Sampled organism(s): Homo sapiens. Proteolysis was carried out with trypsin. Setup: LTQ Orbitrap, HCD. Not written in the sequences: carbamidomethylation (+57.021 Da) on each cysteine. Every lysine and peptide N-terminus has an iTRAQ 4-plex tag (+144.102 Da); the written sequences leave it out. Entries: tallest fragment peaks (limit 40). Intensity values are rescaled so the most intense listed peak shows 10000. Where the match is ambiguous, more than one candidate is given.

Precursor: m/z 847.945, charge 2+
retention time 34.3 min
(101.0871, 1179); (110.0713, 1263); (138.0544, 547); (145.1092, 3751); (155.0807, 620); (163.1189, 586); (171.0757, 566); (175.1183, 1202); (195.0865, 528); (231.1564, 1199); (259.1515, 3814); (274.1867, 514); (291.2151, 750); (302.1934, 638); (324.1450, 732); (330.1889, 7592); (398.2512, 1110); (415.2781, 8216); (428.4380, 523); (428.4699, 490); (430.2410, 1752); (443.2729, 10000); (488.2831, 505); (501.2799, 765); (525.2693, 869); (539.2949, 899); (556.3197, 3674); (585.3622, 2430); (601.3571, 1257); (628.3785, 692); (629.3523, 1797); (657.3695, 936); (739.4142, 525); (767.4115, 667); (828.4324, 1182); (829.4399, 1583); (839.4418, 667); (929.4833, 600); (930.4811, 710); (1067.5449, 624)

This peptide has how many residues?
14 residues.

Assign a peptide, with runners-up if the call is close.
NALWHTGNTPGQVR
Chance of being right: 0.99
Other contenders: none in contention

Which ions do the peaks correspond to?
imm. H: 110.0713
tag ion: 145.1092
internal-PG: 155.0807
y1: 175.1183
a1: 231.1564
b1: 259.1515
y2: 274.1867
a2: 302.1934
internal-WH: 324.1450
b2: 330.1889
a3: 415.2781
b3: 443.2729
y5-NH3: 539.2949
y5: 556.3197
a4: 601.3571
b4: 629.3523
y6: 657.3695
y8: 828.4324
y9: 929.4833

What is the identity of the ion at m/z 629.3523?
m/z 629.3523 is assigned as b4, that is, the first 4 residues (NALW), charge 1+.

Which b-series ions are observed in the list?
b1, b2, b3 and b4.

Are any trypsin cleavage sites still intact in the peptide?
There are none.